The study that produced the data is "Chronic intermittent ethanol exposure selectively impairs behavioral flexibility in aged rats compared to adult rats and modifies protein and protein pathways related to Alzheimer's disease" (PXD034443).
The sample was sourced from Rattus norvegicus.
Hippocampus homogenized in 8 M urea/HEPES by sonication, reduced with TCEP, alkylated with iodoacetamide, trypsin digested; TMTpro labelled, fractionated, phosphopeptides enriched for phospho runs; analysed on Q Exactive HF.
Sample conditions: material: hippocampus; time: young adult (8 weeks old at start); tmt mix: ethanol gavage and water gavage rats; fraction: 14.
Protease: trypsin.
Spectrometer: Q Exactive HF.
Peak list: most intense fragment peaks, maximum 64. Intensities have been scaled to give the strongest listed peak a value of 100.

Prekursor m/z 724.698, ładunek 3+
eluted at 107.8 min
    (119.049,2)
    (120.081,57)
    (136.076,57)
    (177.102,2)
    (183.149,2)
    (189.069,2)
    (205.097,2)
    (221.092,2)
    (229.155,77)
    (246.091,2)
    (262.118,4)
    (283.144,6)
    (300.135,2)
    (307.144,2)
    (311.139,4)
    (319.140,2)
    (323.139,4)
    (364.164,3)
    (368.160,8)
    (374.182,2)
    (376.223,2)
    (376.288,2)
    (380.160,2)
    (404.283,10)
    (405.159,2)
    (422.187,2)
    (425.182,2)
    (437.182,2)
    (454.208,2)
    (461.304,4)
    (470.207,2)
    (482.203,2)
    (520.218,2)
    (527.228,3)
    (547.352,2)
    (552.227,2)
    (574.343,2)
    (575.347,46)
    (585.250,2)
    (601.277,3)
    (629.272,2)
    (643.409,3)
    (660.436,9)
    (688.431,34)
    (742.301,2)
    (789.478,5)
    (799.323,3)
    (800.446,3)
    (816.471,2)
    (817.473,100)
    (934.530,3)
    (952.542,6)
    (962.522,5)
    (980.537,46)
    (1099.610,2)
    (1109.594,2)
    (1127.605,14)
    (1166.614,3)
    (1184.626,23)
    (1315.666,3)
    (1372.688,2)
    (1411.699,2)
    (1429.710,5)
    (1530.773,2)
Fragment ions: 817.473 b5; 229.155 y2; 120.081 F immonium; 136.076 Y immonium; 980.537 b6; 575.347 b3; 688.431 b4; 1184.626 b8; 1127.605 b7; 404.283 b1; 660.436 a4; 368.160 int. YFG; 952.542 a6; 283.144 int. YF-CO; 789.478 a5; 962.522 b6-H2O; 1429.710 b11; 461.304 b2; 262.118 int. GGF; 311.139 int. YF; 800.446 b5-NH3; 1166.614 b8-H2O; 1315.666 b9; 1372.688 b10; 1099.610 a7; 425.182 int. GGFY; 177.102 int. FG-CO; 205.097 int. FG; 547.352 a3; 1109.594 b7-H2O; 1411.699 b11-H2O; 246.091 int. GMG; 221.092 int. YG; 376.223 y3; 376.288 a1; 189.069 int. GM
Suggested sequence: (+304.21)-VGNIEYFGMGGFYGFPL
Confidence in the match: 0.99
Modified residues: a TMTpro tag on the N-terminus
Formula: C99[13C]7H147N19[15N]2O26S
Bond coverage: 13 of 16
Protein: Sodium/potassium-transporting ATPase subunit beta-1 (Atp1b1, P07340)
Specificity: one end was not made by the enzyme
Residues whose order the peaks leave open: F12-G14, P16-L17